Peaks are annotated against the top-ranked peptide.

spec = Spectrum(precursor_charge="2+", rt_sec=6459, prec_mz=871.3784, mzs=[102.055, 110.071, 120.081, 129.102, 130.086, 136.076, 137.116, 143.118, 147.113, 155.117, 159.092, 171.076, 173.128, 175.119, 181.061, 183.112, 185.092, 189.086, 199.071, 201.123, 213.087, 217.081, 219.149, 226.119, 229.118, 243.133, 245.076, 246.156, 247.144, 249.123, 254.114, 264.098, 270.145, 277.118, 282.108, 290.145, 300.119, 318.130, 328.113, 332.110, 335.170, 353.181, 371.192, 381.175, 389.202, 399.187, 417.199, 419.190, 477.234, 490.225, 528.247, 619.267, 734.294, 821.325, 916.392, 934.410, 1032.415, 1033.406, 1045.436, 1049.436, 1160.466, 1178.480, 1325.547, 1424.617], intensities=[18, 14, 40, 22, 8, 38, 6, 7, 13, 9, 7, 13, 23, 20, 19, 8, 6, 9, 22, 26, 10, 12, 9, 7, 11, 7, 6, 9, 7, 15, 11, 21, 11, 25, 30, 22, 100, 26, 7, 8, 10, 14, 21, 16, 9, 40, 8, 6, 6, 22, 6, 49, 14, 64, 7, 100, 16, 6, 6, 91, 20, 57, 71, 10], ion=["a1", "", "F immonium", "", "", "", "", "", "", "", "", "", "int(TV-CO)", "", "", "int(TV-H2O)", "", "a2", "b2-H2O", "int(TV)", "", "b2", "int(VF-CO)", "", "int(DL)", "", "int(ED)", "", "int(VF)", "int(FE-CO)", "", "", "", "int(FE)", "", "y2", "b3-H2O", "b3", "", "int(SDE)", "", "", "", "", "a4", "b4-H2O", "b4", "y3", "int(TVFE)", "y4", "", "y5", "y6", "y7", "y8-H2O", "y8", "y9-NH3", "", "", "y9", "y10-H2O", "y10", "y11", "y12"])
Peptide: ESTVFEDLSDEAERD
Match confidence: firm
Bonds covered: 12 of 14; Protein: Lactotransferrin (LTF, P02788); Protein's organism: Homo sapiens; Neutral mass: 1740.742 Da

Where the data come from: Biological source: Homo sapiens. Recorded for this sample: material: breast tumour tissue (FFPE) spiked with super-SILAC mix. Frag. method: HCD.